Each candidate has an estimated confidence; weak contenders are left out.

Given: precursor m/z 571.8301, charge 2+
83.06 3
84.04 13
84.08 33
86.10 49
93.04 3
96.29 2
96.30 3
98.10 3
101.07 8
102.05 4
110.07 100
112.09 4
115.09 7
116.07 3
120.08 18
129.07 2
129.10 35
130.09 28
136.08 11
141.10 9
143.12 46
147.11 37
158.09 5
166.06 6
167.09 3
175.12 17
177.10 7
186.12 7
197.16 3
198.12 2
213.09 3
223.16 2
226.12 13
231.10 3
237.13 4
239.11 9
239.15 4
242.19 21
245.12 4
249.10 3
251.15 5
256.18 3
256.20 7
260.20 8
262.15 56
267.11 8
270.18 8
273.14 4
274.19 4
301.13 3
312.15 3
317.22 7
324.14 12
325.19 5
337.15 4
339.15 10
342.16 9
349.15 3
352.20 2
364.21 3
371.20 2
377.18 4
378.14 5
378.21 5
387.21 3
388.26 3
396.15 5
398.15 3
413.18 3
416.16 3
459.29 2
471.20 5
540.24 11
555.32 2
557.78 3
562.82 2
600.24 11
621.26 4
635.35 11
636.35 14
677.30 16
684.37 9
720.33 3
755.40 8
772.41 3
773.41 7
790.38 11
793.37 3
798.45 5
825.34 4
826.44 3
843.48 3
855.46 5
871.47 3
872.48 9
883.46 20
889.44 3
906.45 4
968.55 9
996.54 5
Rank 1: VRDALEAAGLK, 99%
Mods: none; Mass error: +0.1 ppm; Share of listed intensity explained: 35%; Bonds covered: 8 of 10; Source protein: Probable transcriptional regulatory protein YebC (yebC, P67176); Location: 182-192; Observed mass: 1141.646 Da; Order taken from the database: V1-R2, A4-L5
Peaks accounted for: 84.04 -> E-H2O immonium, 84.08 -> K-NH3 immonium, 86.10 -> L/I immonium, 102.05 -> E immonium, 112.09 -> R-NH3 immonium, 129.10 -> y1-H2O, 130.09 -> y1-NH3, 147.11 -> y1, 239.15 -> b2-NH3, 242.19 -> y2-H2O, 256.18 -> b2, 260.20 -> y2, 317.22 -> y3, 371.20 -> b3, 378.21 -> b7++, 388.26 -> y4, 459.29 -> y5, 555.32 -> b5, 562.82 -> precursor-H2O++, 684.37 -> b6, 755.40 -> b7, 798.45 -> a8, 826.44 -> b8, 855.46 -> a9, 883.46 -> b9, 968.55 -> a10, 996.54 -> b10

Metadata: Sample from Escherichia coli. Digestion was done with trypsin. Tandem mass spectra were obtained on Q Exactive by means of HCD fragmentation.